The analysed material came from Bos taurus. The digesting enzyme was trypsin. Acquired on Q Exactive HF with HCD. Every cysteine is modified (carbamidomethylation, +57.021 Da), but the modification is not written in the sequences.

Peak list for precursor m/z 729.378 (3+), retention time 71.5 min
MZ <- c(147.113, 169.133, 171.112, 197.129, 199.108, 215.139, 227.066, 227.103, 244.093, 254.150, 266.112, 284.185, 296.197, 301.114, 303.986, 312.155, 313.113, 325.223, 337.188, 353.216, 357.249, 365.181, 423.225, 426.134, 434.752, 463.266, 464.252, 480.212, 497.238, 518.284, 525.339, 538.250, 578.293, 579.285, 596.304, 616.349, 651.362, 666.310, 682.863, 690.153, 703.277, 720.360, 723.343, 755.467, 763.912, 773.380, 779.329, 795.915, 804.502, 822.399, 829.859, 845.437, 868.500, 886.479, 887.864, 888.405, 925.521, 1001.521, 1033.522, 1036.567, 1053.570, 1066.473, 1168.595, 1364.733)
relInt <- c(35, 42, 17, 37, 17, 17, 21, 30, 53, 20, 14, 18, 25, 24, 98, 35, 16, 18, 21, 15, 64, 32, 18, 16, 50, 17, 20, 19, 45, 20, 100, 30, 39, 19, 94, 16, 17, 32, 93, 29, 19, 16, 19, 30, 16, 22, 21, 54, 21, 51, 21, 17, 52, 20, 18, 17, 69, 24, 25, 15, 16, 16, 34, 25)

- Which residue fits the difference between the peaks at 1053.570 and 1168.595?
  The two peaks differ by 115.025; this matches aspartate (D), residue mass 115.027.

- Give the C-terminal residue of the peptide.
  K (lysine).

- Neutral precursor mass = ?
  Result 2185.112 Da; calc: (m/z − 1.00728) × 3.

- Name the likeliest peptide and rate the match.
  {"DQGPVVPEPVDQGPM[Oxidation]VPAPIK": "near certain"}

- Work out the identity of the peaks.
  147.113 = y1, 357.249 = y3, 525.339 = y5, 868.500 = y8, 434.752 = y8^2, 925.521 = y9, 463.266 = y9^2, 1053.570 = y10, 1168.595 = y11, 1364.733 = y13, 682.863 = y13^2, 795.915 = y15^2, 845.437 = y16^2, 244.093 = b2, 301.114 = b3, 497.238 = b5, 596.304 = b6, 822.399 = b8, 804.502 = y8-CH4SO, 1036.567 = y10-NH3, 763.912 = y15-CH4SO^2, 886.479 = y17-NH3^2, 227.066 = b2-NH3, 480.212 = b5-NH3, 578.293 = b6-H2O, 579.285 = b6-NH3, 169.133 = int(PV-CO), 197.129 = int(PV), 199.108 = int(PE-CO), 227.103 = int(PE), 254.150 = int(GPV), 296.197 = int(PVV), 312.155 = int(PVD), 353.216 = int(GPVV), 423.225 = int(VPEP), 538.250 = int(PEPVD), 666.310 = int(PEPVDQ)